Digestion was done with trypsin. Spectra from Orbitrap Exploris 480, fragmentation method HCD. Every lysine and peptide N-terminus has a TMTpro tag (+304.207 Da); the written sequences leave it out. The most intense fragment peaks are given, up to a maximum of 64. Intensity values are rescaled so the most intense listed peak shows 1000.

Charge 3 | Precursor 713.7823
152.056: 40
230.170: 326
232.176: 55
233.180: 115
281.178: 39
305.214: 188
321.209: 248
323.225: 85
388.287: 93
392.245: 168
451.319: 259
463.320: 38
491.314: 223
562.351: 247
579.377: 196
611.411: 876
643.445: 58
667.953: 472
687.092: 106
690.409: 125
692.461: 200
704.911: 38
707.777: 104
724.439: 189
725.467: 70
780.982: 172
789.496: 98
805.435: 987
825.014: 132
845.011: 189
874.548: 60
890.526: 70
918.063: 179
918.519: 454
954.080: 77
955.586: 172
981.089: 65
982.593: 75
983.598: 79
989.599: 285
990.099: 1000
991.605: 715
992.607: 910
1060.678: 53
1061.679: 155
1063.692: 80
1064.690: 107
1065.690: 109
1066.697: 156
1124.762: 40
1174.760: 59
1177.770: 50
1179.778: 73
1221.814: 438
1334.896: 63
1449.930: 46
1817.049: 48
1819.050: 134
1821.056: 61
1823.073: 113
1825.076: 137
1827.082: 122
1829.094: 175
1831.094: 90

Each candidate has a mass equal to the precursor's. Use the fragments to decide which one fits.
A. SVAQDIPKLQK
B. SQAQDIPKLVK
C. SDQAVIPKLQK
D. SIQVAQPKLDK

SVAQDIPKLQK (A).

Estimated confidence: 0.99
Fragment assignments: 305.214: whole tag, 392.245: b1, 451.319: y1, 463.320: a2, 491.314: b2, 562.351: b3, 579.377: y2, 611.411: y5(2+), 643.445: IPK internal, 667.953: y6(2+), 690.409: b4, 692.461: y3, 707.777: precursor-H2O(3+), 724.439: b8(2+), 725.467: y7(2+), 780.982: b9(2+), 789.496: y8(2+), 805.435: b5, 825.014: y9(2+), 845.011: b10(2+), 874.548: y10(2+), 890.526: a6, 918.519: b6, 1124.762: y4, 1221.814: y5, 1334.896: y6, 1449.930: y7